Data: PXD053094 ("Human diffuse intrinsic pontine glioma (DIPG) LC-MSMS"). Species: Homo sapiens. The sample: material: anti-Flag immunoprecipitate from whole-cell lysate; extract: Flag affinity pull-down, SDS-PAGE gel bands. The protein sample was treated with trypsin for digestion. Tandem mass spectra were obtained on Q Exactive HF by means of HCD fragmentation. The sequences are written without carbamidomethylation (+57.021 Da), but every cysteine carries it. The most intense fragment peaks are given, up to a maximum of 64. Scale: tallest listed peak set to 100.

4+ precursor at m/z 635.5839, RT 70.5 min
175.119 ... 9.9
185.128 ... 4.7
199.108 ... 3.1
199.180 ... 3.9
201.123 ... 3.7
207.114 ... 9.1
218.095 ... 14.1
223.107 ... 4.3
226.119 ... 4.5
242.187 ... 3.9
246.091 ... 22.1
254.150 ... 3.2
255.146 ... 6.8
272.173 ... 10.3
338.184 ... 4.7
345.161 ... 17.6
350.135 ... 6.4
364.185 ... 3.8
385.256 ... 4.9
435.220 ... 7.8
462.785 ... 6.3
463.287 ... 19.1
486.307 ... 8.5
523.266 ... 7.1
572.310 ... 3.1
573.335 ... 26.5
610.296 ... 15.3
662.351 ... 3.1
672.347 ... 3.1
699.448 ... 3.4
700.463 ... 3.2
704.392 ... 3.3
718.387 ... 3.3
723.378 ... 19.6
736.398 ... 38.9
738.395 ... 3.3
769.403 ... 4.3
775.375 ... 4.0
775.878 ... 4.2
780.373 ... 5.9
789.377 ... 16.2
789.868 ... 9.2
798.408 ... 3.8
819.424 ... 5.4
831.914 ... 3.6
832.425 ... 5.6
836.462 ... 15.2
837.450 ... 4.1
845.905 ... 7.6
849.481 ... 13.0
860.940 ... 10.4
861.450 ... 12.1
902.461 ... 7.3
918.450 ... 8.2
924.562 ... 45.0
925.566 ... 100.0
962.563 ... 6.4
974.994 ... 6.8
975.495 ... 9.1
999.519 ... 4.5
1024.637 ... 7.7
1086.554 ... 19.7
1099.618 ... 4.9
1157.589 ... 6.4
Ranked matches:
  FSDLKLN[+0.9840]GPQDHSHLLYSTIPR	high, 99%
Modified residues: deamidation on N7; Chemical formula: C114H175N31O35; Monoisotopic mass: 2538.2867 Da; Species: Homo sapiens; Order not fixed by the main ion series: F1-D3, L4-K5, P9-D11, H12-S13
Fragment matches:
175.119 ... 9.9 = y1
185.128 ... 4.7 = ?
199.108 ... 3.1 = ?
199.180 ... 3.9 = ?
201.123 ... 3.7 = ?
207.114 ... 9.1 = a2
218.095 ... 14.1 = ?
223.107 ... 4.3 = ?
226.119 ... 4.5 = ?
242.187 ... 3.9 = ?
246.091 ... 22.1 = ?
254.150 ... 3.2 = ?
255.146 ... 6.8 = y2-NH3
272.173 ... 10.3 = y2
338.184 ... 4.7 = SHL internal
345.161 ... 17.6 = ?
350.135 ... 6.4 = b3
364.185 ... 3.8 = LYS internal
385.256 ... 4.9 = y3
435.220 ... 7.8 = ?
462.785 ... 6.3 = ?
463.287 ... 19.1 = ?
486.307 ... 8.5 = y4
523.266 ... 7.1 = ?
572.310 ... 3.1 = ?
573.335 ... 26.5 = y5
610.296 ... 15.3 = ?
662.351 ... 3.1 = y11++
672.347 ... 3.1 = ?
699.448 ... 3.4 = ?
700.463 ... 3.2 = ?
704.392 ... 3.3 = b6
718.387 ... 3.3 = y6-H2O
723.378 ... 19.6 = ?
736.398 ... 38.9 = y6
738.395 ... 3.3 = ?
769.403 ... 4.3 = ?
775.375 ... 4.0 = ?
775.878 ... 4.2 = ?
780.373 ... 5.9 = b14-H2O++
789.377 ... 16.2 = b14++
789.868 ... 9.2 = ?
798.408 ... 3.8 = ?
819.424 ... 5.4 = b7
831.914 ... 3.6 = ?
832.425 ... 5.6 = y14++
836.462 ... 15.2 = ?
837.450 ... 4.1 = ?
845.905 ... 7.6 = b15++
849.481 ... 13.0 = y7
860.940 ... 10.4 = y15++
861.450 ... 12.1 = ?
902.461 ... 7.3 = b16++
918.450 ... 8.2 = y16++
924.562 ... 45.0 = ?
925.566 ... 100.0 = ?
962.563 ... 6.4 = y8
974.994 ... 6.8 = y17++
975.495 ... 9.1 = y17++ 13C
999.519 ... 4.5 = ?
1024.637 ... 7.7 = ?
1086.554 ... 19.7 = ?
1099.618 ... 4.9 = y9
1157.589 ... 6.4 = ?